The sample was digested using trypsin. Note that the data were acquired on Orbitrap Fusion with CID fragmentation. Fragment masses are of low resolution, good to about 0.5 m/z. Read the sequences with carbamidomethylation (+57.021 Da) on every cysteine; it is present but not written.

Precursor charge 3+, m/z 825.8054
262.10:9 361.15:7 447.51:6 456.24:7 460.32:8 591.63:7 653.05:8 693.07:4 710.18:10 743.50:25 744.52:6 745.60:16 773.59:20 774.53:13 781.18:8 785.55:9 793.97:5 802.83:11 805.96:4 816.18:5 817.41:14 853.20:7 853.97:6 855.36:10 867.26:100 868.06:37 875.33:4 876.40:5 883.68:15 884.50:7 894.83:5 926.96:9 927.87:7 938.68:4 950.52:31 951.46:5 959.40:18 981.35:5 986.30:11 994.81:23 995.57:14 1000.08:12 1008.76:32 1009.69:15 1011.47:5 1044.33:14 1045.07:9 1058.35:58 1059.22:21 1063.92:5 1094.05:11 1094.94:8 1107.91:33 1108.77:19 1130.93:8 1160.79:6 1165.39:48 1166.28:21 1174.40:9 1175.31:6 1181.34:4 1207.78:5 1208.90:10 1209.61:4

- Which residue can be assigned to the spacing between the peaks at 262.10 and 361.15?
  Delta = 99.05; match: valine (V) (residue mass 99.07).

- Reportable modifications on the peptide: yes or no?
  Modifications to report: none.

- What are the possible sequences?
  RAVEAPLRQIVANAGGEPSVVVDK (very high, 99%)

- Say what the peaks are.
  * 262.10 = y2
* 361.15 = y3
* 447.51 = b8 2+
* 456.24 = b4
* 460.32 = y4
* 653.05 = b12 2+
* 710.18 = b13 2+
* 743.50 = y7
* 744.52 = y7 isotope
* 745.60 = b14 2+
* 802.83 = b16 2+
* 855.36 = y8-NH3
* 867.26 = b17 2+
* 926.96 = y18 2+
* 959.40 = b19 2+
* 986.30 = y10
* 1008.76 = b20 2+
* 1058.35 = b21 2+
* 1107.91 = b22 2+
* 1165.39 = b23 2+

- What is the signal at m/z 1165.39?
  At m/z 1165.39 the ion is b23 2+, which denotes the first 23 residues (RAVEAPLRQIVANAGGEPSVVVD), charge 2+.

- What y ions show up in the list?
  y2, y3, y4, y7, y10 and y18.